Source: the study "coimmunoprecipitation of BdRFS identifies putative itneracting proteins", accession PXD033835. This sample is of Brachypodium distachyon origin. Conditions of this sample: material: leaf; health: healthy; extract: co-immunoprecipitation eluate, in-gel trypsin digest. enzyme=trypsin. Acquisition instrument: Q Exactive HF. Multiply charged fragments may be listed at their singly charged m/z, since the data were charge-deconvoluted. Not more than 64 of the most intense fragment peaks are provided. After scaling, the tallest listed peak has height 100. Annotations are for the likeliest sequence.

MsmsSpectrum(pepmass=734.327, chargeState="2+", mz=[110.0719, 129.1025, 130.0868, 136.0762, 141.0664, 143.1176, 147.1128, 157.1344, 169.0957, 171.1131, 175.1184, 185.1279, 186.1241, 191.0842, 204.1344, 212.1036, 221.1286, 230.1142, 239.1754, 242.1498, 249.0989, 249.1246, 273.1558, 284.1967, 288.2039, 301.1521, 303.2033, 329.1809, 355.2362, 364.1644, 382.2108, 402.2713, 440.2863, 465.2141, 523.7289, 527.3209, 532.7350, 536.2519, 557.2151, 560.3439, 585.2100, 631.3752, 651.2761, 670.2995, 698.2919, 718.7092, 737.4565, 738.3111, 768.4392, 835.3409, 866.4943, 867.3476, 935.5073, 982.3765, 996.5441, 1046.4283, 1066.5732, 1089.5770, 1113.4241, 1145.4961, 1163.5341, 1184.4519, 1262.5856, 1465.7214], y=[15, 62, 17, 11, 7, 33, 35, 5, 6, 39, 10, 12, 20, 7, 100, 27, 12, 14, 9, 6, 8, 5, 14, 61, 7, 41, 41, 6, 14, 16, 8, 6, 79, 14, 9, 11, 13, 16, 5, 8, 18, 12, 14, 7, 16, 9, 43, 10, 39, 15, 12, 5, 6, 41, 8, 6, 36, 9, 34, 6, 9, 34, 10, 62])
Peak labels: 204.1344 -> y2 | 129.1025 -> y1-H2O | 284.1967 -> b3 | 982.3765 -> y9 | 171.1131 -> b2 | 147.1128 -> y1 | 1184.4519 -> y11 | 1113.4241 -> y10 | 143.1176 -> a2 | 186.1241 -> y2-H2O | 130.0868 -> y1-NH3 | 364.1644 -> y3 | 536.2519 -> y5 | 465.2141 -> y4 | 355.2362 -> b4 | 651.2761 -> y6 | 738.3111 -> y7 | 557.2151 -> y10++ | 867.3476 -> y8
Matches: {"GILAMDESN(+0.98)ATC(+57.02)GK": "99%"}
Formula: C58H98N16O24S2
Theoretical neutral mass: 1466.6381 Da
Neutral mass: 1466.639 Da
Stretches of unproven order: G1-I2